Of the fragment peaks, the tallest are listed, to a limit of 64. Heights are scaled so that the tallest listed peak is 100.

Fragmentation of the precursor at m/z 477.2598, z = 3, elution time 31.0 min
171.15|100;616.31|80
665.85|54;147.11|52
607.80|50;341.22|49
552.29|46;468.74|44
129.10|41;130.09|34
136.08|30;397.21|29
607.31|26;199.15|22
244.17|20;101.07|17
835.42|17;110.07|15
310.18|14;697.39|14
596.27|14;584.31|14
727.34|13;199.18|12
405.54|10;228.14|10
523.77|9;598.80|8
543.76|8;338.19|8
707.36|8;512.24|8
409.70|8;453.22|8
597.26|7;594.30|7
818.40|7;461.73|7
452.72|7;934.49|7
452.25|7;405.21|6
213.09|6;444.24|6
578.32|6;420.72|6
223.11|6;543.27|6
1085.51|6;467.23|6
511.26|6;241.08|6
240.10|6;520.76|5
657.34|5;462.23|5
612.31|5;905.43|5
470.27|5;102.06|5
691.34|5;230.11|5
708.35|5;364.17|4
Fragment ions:
101.07: immonium Q
110.07: immonium H
129.10: y1-18
130.09: y1-17
136.08: immonium Y
147.11: y1
171.15: a2
199.15: b2
228.14: internal-VQ
310.18: y2
397.21: y3
444.24: y11^3
512.24: y4
523.77: y8^2
552.29: y9^2
607.31: y5-18
607.80: y10-17^2
616.31: y10^2
657.34: y11-17^2
665.85: y11^2
Call: VVQGHRQLDSYK
Certainty: 99%
Error: +7.1 ppm; Intensity explained: 61%; Backbone bonds with an ion: 8 of 11; From protein: Ubiquitin-like modifier-activating enzyme 1 (UBA1, P22314); Protein positions: 912-923; Order taken from the database: H5-L8

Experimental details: In terms of species, the sample is from Homo sapiens. Sample conditions: method: Q Exactive, LC-MS/MS. The protease here was trypsin. The peptide ions were fragmented by HCD.